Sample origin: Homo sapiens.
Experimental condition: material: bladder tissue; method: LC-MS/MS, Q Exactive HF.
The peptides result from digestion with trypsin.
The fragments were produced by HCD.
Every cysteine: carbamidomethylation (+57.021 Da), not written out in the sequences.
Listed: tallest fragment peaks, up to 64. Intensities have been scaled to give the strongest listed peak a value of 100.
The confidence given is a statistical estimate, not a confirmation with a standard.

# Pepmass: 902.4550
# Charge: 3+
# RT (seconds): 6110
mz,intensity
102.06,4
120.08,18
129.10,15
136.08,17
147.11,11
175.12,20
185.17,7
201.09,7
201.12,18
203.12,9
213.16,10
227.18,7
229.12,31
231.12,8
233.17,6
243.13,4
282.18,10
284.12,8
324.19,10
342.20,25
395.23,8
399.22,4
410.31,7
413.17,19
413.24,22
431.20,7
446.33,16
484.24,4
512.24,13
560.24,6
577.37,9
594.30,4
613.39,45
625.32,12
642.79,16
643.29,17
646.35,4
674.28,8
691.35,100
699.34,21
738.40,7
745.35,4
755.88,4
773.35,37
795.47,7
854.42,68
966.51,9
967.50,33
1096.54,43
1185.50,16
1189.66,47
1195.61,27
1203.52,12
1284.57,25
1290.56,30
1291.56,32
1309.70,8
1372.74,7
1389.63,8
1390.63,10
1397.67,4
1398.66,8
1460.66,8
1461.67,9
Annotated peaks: 175.12: y1 +R, 594.30: y5, 691.35: y6 +P, 854.42: y7 +Y, 967.50: y8 +L, 1096.54: y9 +E, 1195.61: y10 +V, 231.12: b2 +MV, 431.20: b4 +AE, 560.24: b5 +E, 674.28: b7 +GG, 773.35: b8 +V, 1185.50: b12, 1284.57: b13 +V, 1397.67: b14 +I, 203.12: a2, 745.35: a8, 185.17: internal VI-CO, 201.09: internal AE, 201.12: internal EV-CO, 213.16: internal VI, 227.18: internal IL, 229.12: internal EV, 243.13: internal EL, 284.12: internal PAD, 324.19: internal EVI-H2O, 342.20: internal EVI, 413.17: internal PADE, 512.24: internal PADEV, 625.32: internal PADEVI, 102.06: imm. E, 120.08: imm. F, 136.08: imm. Y
Top hit: MVAEEGGVPADEVILVELYPSGFQR (0.99)
Modifications: none; Formula: C121H189N29O39S; Theoretical neutral mass: 2704.3418 Da; Precursor error: +0.5 ppm; Matched intensity: 60%; Bonds covered: 15 of 24